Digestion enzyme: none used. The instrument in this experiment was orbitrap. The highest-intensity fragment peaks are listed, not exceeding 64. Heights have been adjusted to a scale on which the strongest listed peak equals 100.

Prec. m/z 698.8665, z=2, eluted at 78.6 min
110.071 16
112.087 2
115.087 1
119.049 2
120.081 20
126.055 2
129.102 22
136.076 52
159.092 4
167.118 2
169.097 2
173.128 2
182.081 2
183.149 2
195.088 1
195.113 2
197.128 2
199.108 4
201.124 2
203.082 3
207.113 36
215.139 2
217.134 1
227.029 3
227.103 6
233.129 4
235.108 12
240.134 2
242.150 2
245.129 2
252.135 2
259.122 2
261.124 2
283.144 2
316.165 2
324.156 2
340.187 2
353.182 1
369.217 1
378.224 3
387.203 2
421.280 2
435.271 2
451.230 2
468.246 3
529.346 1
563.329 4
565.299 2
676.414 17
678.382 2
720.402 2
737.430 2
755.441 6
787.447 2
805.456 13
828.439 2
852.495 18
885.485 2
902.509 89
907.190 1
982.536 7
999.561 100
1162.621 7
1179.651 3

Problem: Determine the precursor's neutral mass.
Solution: Result 1395.718 Da; calc: (m/z − 1.00728) × 2.

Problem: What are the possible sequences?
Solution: SFYPPELQLRF, probability 0.99

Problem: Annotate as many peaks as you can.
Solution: 435.271 = y3 | 563.329 = y4 | 676.414 = y5 | 805.456 = y6 | 902.509 = y7 | 999.561 = y8 | 1162.621 = y9 | 235.108 = b2 | 787.447 = y6-H2O | 885.485 = y7-NH3 | 982.536 = y8-NH3 | 207.113 = a2 | 167.118 = internal PP-CO | 195.113 = internal PP | 199.108 = internal PE-CO | 227.103 = internal PE | 233.129 = internal YP-CO | 242.150 = internal LQ | 261.124 = internal YP | 324.156 = internal PPE | 340.187 = internal PEL | 468.246 = internal PELQ | 565.299 = internal PPELQ | 678.382 = internal PPELQL | 737.430 = internal PELQLR | 112.087 = immonium R-NH3 | 120.081 = immonium F | 136.076 = immonium Y

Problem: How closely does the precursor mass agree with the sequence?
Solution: Calculated m/z 698.8666 implies an error of -0.2 ppm.

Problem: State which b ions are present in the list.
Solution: b2.

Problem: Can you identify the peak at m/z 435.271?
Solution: m/z 435.271 represents y3, namely the last 3 residues (LRF), charge 1+.